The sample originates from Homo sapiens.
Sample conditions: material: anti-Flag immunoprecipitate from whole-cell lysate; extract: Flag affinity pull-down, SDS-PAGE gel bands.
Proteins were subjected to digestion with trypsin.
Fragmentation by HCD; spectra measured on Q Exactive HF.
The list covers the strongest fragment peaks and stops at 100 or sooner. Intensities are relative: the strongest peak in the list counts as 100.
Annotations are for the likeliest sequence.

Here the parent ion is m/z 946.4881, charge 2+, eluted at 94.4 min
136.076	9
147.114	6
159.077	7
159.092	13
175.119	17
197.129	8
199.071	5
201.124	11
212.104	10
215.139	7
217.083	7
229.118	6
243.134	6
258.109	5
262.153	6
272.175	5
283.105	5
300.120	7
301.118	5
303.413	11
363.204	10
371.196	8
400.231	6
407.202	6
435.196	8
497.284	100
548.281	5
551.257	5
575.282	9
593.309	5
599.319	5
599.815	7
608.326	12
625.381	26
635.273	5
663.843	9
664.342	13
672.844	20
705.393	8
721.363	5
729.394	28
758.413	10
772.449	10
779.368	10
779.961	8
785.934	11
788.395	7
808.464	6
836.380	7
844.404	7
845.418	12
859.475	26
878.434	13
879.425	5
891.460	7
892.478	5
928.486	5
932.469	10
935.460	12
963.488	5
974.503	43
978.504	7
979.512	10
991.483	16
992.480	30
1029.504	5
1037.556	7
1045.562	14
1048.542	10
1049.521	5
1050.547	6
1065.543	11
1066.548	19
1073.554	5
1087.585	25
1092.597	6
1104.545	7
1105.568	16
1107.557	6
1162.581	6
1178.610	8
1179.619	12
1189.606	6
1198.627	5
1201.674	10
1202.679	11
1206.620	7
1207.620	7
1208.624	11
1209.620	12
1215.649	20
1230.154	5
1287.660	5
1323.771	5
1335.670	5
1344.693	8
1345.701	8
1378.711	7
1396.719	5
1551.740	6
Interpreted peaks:
- y1, 175.12
- internal SFK, 363.20
- internal LEQ, 371.20
- y3, 400.23
- b4, 435.20
- y4, 497.28
- b5, 548.28
- y10-H2O++, 599.32
- y10-NH3++, 599.82
- y10++, 608.33
- y5, 625.38
- y11-H2O++, 663.84
- y11-NH3++, 664.34
- y11++, 672.84
- y12++, 729.39
- y6, 772.45
- y13++, 785.93
- y7, 859.48
- y8, 974.50
- y9, 1087.59
- y10-NH3, 1198.63
- y10, 1215.65
- y11, 1344.69
- y11 isotope, 1345.70
Candidate sequences: {"GLC[Trioxidation]LLEQIDSFKPPQR": "85%"}
PTMs: trioxidation on C3; Theoretical neutral mass: 1890.9509 Da; Precursor mass error: +5.7 ppm; Bond coverage: 12 of 15; Protein: HBS1-like protein (HBS1L, Q9Y450); Residues: 467-482; Taxon: Homo sapiens; Measured neutral mass: 1890.962 Da; Order not shown by the fragments: G1-C3, P14-Q15